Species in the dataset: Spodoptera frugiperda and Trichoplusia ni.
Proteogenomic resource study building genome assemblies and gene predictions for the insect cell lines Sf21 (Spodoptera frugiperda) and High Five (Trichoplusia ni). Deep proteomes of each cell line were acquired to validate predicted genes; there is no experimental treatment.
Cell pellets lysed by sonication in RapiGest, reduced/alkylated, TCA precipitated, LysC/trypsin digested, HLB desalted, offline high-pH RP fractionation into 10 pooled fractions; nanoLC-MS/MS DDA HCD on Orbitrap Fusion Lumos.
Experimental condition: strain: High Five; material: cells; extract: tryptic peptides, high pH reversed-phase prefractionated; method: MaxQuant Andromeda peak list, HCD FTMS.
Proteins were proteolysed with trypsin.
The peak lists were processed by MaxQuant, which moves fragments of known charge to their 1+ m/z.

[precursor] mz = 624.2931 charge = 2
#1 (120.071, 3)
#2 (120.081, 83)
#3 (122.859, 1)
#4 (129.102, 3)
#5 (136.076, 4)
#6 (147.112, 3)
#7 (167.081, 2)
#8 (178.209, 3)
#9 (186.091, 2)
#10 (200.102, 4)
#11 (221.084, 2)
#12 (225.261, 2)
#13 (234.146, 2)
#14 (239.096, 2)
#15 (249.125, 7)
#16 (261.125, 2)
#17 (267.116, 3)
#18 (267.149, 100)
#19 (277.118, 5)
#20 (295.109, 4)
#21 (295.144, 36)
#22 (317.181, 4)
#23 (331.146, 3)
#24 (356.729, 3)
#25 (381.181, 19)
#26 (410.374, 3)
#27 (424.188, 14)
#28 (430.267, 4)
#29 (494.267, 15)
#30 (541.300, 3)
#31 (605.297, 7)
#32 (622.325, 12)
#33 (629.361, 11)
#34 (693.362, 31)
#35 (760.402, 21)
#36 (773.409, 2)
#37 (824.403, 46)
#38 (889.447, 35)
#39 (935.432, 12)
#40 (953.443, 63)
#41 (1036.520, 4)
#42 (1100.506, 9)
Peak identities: y1 = 147.112; y2 = 234.146; y3 = 381.181; y4 = 494.267; y5 = 622.325; y6 = 693.362; y7 = 824.403; y8 = 953.443; y9 = 1100.506; b2 = 295.144; b3 = 424.188; y1-H2O = 129.102; y3-CH4SO = 317.181; y4-CH4SO = 430.267; y5-NH3 = 605.297; y6-CH4SO = 629.361; y7-CH4SO = 760.402; y8-CH4SO = 889.447; y8-H2O = 935.432; y9-CH4SO = 1036.520; a2 = 267.149; int(AQ) = 200.102; int(FE-CO) = 249.125; int(FE) = 277.118; int(MAQ) = 331.146; immonium F = 120.081
Peptide candidates:
  FFEMAQLM[Oxidation]SK (secure, 99%)
Elemental formula: C56H86N12O16S2
Mass error: -0.8 ppm
Share of listed intensity explained: 93%
Bonds covered: 9 of 9
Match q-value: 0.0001
Protein: omega-amidase (LOC113493809, A0A7E5VHE9)
Observed mass: 1246.572 Da
Stretches of unproven order: none